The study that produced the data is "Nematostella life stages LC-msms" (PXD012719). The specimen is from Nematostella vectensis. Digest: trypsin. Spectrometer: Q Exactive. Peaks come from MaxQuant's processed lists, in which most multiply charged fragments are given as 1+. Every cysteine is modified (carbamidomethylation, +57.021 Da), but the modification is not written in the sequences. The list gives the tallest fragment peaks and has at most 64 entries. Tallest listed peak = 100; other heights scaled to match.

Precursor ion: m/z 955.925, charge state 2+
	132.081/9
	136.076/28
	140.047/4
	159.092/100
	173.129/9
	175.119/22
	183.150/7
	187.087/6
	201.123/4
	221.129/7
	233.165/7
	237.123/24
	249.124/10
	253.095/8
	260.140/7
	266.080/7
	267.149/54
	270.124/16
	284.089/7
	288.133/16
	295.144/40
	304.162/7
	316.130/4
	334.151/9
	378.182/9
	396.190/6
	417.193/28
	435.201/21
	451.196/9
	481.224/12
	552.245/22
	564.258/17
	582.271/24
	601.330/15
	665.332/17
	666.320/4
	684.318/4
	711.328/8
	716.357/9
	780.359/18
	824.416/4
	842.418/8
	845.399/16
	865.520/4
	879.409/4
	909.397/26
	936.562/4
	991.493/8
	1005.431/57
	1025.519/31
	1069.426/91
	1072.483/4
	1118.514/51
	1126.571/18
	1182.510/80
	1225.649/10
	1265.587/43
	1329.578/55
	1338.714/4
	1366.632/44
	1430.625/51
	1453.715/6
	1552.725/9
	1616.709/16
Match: FFWTFLCEDLTM[Oxidation]ER
Confidence: near certain, 99%
Theoretical neutral mass: 1909.8379 Da
Explained intensity: 80%
Backbone bonds with an ion: 12 of 13
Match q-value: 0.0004
Measured neutral mass: 1909.835 Da
Residues the ladder does not order: none
Labelled peaks:
y1: 175.119
y2: 304.162
y3: 451.196
y4: 552.245
y5: 665.332
y6: 780.359
y7: 909.397
y8: 1069.426
y9: 1182.510
y10: 1329.578
y11: 1430.625
y12: 1616.709
b2: 295.144
b3: 481.224
b4: 582.271
b6: 842.418
y5-CH4SO: 601.330
y6-CH4SO: 716.357
y7-CH4SO: 845.399
y8-CH4SO: 1005.431
y9-CH4SO: 1118.514
y10-CH4SO: 1265.587
y11-CH4SO: 1366.632
b4-H2O: 564.258
b5-H2O: 711.328
b6-H2O: 824.416
a2: 267.149
internal TF-CO: 221.129
internal TF: 249.124
internal WT-CO: 260.140
internal WT-H2O: 270.124
internal WT: 288.133
internal FWT-H2O: 417.193
internal FWT: 435.201
Imm-W: 159.092